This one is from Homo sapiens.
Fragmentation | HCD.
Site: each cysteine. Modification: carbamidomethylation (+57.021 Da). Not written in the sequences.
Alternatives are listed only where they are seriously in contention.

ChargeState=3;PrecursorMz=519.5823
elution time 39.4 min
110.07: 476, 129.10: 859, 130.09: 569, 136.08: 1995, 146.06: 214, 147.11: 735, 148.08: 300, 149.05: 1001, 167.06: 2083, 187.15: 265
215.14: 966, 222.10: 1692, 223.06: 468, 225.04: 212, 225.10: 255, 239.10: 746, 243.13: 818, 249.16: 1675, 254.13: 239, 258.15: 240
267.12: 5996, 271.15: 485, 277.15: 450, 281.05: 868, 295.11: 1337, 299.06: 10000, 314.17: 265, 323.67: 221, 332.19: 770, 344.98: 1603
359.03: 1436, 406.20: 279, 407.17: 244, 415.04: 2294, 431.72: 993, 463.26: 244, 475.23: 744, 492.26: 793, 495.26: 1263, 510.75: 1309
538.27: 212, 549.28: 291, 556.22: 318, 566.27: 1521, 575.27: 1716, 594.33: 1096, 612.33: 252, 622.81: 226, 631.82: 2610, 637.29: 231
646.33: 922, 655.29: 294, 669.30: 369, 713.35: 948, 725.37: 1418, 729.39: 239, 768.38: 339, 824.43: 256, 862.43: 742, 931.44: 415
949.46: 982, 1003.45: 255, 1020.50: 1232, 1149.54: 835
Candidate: MYIEASHMVYGQK (99%)
Modified residues: none; Precursor error: +5.6 ppm; Protein's organism: Homo sapiens; Residues the ladder does not order: G11-Q12
Explained peaks: {"imm. H": 110.07, "y1-H2O+": 129.10, "y1-NH3+": 130.09, "imm. Y": 136.08, "y1+": 147.11, "int(IE-CO)": 215.14, "int(SH)": 225.10, "int(IE)": 243.13, "int(YI-CO)": 249.16, "y2-NH3+": 258.15, "a2+": 267.12, "int(YI)": 277.15, "b2+": 295.11, "int(IEA)": 314.17, "y3+": 332.19, "int(YIE)": 406.20, "y7++": 431.72, "y8++": 475.23, "y4+": 495.26, "y9++": 510.75, "y10-H2O++": 566.27, "y10++": 575.27, "y5+": 594.33, "y11-H2O++": 622.81, "y11++": 631.82, "y12++": 713.35, "y6+": 725.37, "y7+": 862.43, "y8-H2O+": 931.44, "y8+": 949.46, "y9+": 1020.50, "y10+": 1149.54}